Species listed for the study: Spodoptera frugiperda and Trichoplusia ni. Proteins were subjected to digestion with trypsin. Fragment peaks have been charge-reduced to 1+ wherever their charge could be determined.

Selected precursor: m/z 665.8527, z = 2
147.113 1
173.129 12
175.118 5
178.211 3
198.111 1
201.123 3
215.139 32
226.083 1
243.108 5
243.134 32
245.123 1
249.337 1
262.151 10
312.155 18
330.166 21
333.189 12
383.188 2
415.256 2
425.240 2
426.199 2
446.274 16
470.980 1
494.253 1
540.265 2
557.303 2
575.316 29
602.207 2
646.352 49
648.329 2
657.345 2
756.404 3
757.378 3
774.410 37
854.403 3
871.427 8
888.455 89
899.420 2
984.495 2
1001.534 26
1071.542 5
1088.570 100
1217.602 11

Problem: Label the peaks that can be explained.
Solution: 173.129 internal SL-CO | 175.118 y1 | 201.123 internal SL | 215.139 a2 | 243.108 internal NQ | 243.134 b2 | 245.123 y2-NH3 | 262.151 y2 | 312.155 b3-H2O | 330.166 b3 | 333.189 y3 | 425.240 b4-H2O | 446.274 y4 | 540.265 b5-NH3 | 575.316 y5 | 646.352 y6 | 657.345 parent-NH3²⁺ | 756.404 y7-H2O | 757.378 y7-NH3 | 774.410 y7 | 871.427 y8-NH3 | 888.455 y8 | 1001.534 y9 | 1071.542 y10-NH3 | 1088.570 y10 | 1217.602 y11

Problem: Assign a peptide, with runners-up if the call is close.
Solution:
* LESLNQAELASR [0.99]

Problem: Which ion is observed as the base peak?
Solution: m/z 1088.570 represents y10, namely the last 10 residues (SLNQAELASR), charge 1+.